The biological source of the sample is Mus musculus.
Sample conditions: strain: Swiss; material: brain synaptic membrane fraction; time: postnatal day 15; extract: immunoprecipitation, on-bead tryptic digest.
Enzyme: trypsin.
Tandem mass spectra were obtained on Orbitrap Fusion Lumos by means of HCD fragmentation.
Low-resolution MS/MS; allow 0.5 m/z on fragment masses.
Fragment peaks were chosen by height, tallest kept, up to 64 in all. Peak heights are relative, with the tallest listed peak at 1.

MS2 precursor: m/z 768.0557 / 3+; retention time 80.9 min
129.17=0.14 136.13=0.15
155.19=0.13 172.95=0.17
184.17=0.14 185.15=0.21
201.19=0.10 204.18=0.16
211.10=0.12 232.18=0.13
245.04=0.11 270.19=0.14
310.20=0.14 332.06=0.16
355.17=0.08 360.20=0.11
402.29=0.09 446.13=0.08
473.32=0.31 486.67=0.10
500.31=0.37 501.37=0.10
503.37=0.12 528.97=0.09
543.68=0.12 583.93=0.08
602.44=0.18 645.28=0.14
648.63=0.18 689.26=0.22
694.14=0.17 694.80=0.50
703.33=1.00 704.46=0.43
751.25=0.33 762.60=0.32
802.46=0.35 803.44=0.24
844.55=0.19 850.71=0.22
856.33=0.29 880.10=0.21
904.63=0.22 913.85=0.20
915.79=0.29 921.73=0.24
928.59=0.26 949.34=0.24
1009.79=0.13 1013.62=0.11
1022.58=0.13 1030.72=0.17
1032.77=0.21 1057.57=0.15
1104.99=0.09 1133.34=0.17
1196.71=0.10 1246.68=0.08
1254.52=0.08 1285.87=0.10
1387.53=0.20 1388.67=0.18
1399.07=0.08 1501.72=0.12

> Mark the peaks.
y2 +GR 232.18
y3 +Q 360.20
y4 +L 473.32
y5 +E 602.44
y6 +T 703.33
y7 +V 802.46
y9 +DL 1030.72
y11 +SE 1246.68
b8 856.33
b10++ +AE 528.97
b13 +SED 1387.53
b13++ 694.80
b14++ +L 751.25
y9-NH3 1013.62
b3-H2O 270.19
y6 iso1 704.46
b13 iso1 1388.67

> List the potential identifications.
1. SAEEGRLLAESEDLVTELQGR	very high, 99%

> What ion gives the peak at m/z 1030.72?
Identity of m/z 1030.72: y9 - the last 9 residues (DLVTELQGR), charge 1+.

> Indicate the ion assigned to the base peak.
The ion y6 accounts for m/z 703.33: the last 6 residues (TELQGR), charge 1+.